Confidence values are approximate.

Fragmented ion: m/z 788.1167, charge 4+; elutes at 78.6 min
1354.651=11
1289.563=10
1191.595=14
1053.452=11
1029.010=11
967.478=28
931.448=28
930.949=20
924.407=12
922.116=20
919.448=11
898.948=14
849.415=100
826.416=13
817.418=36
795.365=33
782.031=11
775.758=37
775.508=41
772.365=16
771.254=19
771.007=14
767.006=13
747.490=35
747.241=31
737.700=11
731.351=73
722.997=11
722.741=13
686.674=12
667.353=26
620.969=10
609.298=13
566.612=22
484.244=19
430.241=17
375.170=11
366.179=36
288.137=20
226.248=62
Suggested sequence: GMVSSGGPVS[Phospho]PGPVYPGGRPGAGGLM[Oxidation]PGM[Oxidation]PGTR
Certainty: strong
Modified residues: phosphorylation on S10, oxidation on M26 and oxidation on M29; Formula: C130H210N39O44PS3; Matched intensity: 51%; Bond coverage: 9 of 32; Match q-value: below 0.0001; Precursor neutral mass: 3148.438 Da; Stretches of unproven order: G1-V3, S5-V9, P11-G12, P13-V14, P16-M26, P27-M29, P30-R33
Marked peaks:
* 849.415 = y18++
* 731.351 = y7
* 817.418 = y18-CH4SO++
* 366.179 = y7++
* 931.448 = y19++ isotope
* 667.353 = y7-CH4SO
* 566.612 = y18+++
* 288.137 = b3
* 930.949 = y19++
* 430.241 = y4
* 772.365 = b9
* 1191.595 = b14-H3PO4
* 898.948 = y19-CH4SO++
* 737.700 = y23+++
* 1029.010 = y21++
* 1354.651 = b15-H3PO4
* 375.170 = b4
* 1289.563 = b14
* 620.969 = y19+++

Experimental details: Species sampled: Arabidopsis thaliana. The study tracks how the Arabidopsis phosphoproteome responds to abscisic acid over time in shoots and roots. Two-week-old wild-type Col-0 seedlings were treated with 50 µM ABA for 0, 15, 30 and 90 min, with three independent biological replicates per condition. The sample: strain: Col-0; genotype: wild type; material: shoot; treatment: abscisic acid (ABA); dose: 50 µM; time: 90 min; extract: phosphopeptide enrichment (HAMMOC). For digestion, trypsin was used. Instrument and fragmentation method: Q Exactive, HCD.